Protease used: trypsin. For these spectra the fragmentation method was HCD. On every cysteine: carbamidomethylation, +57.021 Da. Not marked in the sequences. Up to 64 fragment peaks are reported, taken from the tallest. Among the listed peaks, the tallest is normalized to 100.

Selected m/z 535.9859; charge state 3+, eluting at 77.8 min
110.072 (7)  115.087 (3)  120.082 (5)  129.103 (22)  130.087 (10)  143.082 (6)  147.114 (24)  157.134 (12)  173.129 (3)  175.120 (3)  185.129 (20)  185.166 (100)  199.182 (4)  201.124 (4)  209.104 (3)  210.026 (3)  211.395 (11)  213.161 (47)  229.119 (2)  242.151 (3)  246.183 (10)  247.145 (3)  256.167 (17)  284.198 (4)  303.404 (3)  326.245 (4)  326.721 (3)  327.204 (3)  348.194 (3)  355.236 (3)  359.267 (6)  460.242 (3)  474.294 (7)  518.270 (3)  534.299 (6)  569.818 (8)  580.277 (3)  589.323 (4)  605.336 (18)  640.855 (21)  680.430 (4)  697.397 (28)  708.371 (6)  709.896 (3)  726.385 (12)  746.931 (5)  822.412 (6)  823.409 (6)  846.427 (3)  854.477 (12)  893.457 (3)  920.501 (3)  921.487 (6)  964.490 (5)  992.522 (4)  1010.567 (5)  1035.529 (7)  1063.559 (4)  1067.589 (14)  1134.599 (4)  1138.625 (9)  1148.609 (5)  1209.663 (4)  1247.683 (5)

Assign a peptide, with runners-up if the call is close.
IVLAAAGGVKHDDLVK [0.99]

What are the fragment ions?
y1 = 147.114, y2 = 246.183, y3 = 359.267, y4 = 474.294, y5 = 589.323, y6 = 726.385, y7 = 854.477, y9 = 1010.567, y10 = 1067.589, y10++ = 534.299, y11 = 1138.625, y11++ = 569.818, y12 = 1209.663, y12++ = 605.336, y13++ = 640.855, y14++ = 697.397, y15++ = 746.931, b2 = 213.161, b3 = 326.245, b13 = 1247.683, y1-H2O = 129.103, y1-NH3 = 130.087, y6-H2O = 708.371, a2 = 185.166, internal AA-CO = 115.087, internal AA = 143.082, internal LA-CO = 157.134, internal LA = 185.129, internal DL-CO = 201.124, internal DL = 229.119, internal LAA = 256.167, internal VLA = 284.198, internal LAAA = 327.204, internal VLAA = 355.236, imm. H = 110.072